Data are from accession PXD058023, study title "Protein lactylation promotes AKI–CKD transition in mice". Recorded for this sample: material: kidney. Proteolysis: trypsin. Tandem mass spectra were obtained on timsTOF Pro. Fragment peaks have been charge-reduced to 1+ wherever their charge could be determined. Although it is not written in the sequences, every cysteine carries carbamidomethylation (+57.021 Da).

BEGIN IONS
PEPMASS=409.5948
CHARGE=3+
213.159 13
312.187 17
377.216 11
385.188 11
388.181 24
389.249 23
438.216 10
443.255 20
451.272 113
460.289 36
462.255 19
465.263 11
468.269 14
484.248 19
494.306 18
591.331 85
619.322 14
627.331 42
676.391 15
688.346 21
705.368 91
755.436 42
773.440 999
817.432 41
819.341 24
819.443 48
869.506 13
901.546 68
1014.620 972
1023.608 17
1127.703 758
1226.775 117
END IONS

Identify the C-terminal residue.
K = lysine.

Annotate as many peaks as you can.
462.255: y(4); 676.391: y(5) +K[hydroxyisobutyryl]; 773.440: y(6) +P; 901.546: y(7) +K; 451.272: y(7)^2+; 1014.620: y(8) +L; 1127.703: y(9) +I; 213.159: b(2) +VI; 755.436: y(6)-H2O; 1226.775: precursor; 627.331: int(PK[hydroxyisobutyryl]SLD)

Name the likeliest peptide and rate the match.
VILKPK[hydroxyisobutyryl]SLDK
P(correct): 90%

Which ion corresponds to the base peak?
For m/z 773.440, the assignment is y(6): the last 6 residues (PKSLDK), charge 1+.

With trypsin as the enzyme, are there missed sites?
Count: 0.

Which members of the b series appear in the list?
b2.